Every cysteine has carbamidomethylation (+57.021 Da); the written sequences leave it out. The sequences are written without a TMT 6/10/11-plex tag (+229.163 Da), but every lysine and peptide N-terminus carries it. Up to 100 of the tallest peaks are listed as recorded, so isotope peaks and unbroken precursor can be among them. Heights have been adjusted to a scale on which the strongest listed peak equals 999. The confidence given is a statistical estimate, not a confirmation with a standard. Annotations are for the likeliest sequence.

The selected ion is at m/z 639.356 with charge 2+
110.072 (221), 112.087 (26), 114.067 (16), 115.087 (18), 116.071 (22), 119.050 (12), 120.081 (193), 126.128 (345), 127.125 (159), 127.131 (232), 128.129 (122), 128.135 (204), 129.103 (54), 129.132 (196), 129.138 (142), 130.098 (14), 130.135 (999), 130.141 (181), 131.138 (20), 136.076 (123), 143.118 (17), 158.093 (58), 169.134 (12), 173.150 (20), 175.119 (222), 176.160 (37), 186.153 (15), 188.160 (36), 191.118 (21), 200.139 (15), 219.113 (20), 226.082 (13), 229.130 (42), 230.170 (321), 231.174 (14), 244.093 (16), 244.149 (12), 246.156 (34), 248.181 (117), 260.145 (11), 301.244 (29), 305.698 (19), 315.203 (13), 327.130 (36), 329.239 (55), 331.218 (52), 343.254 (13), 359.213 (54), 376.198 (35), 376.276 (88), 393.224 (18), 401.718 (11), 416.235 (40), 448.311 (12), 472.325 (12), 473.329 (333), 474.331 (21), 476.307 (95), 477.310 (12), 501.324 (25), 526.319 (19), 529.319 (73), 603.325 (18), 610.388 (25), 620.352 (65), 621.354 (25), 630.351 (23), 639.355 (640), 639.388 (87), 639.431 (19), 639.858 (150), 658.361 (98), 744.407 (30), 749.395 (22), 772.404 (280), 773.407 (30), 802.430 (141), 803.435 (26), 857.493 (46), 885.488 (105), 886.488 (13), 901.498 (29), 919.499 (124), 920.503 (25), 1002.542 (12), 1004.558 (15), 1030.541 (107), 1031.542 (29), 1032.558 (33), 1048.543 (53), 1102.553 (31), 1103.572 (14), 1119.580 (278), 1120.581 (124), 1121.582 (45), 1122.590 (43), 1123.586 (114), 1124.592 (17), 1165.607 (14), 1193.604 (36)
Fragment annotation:
* 112.087 = imm. R-NH3
* 120.081 = imm. F
* 126.128 = tag reporter
* 127.125 = tag reporter
* 127.131 = tag reporter
* 128.129 = tag reporter
* 128.135 = tag reporter
* 129.132 = tag reporter
* 129.138 = tag reporter
* 130.135 = tag reporter
* 130.141 = tag reporter
* 131.138 = tag reporter
* 158.093 = y1-NH3
* 175.119 = y1
* 229.130 = y2-NH3
* 230.170 = cleaved tag
* 231.174 = cleaved tag 13C
* 246.156 = y2
* 331.218 = a1
* 359.213 = b1
* 376.198 = y3-NH3
* 393.224 = y3
* 416.235 = b2
* 501.324 = a3
* 529.319 = b3
* 603.325 = y5-NH3
* 620.352 = y5
* 621.354 = y5 13C
* 630.351 = precursor-H2O++
* 639.355 = precursor++
* 639.858 = precursor++ 13C
* 658.361 = b4
* 744.407 = a5
* 749.395 = y6
* 772.404 = b5
* 773.407 = b5 13C
* 857.493 = a6
* 885.488 = b6
* 886.488 = b6 13C
* 919.499 = y8
* 920.503 = y8 13C
* 1004.558 = a7
* 1032.558 = b7
Top candidate: EGLENIFAR
Probability: 99%
Next best: none close
Chemical formula: C54[13C]4H93N14[15N]O17 | Calculated monoisotopic mass: 1276.6978 Da | Bond coverage: 8 of 8 | Protein: Serine--glyoxylate transaminase (Synpcc7942_0191, Q31RU6) | Residues: 260-268 | Taxon: Synechococcus elongatus | Order not shown by the fragments: none
Probable co-eluting peptide: VFPGGDVEYLHPK, 3+, precursor 639.37. Ions: y1 376.276, y2 473.329, b2 476.307, y3 610.388, b6 802.430, b7 901.498, b8 1030.541, b9 1193.604

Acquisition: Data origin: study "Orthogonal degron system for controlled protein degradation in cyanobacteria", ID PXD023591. The sample was obtained from Synechococcus elongatus PCC 7942 = FACHB-805. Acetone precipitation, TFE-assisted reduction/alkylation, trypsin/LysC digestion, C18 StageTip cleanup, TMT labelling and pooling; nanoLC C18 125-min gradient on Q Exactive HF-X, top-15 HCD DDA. Experimental condition: strain: PCC 7942; method: TMT labelling, nanoLC-MS/MS Q Exactive HF-X, HCD DDA; mixed conditions: uninduced, 2 h induced, 4 h induced degron system (3 replicates each). Proteolysis was carried out with trypsin.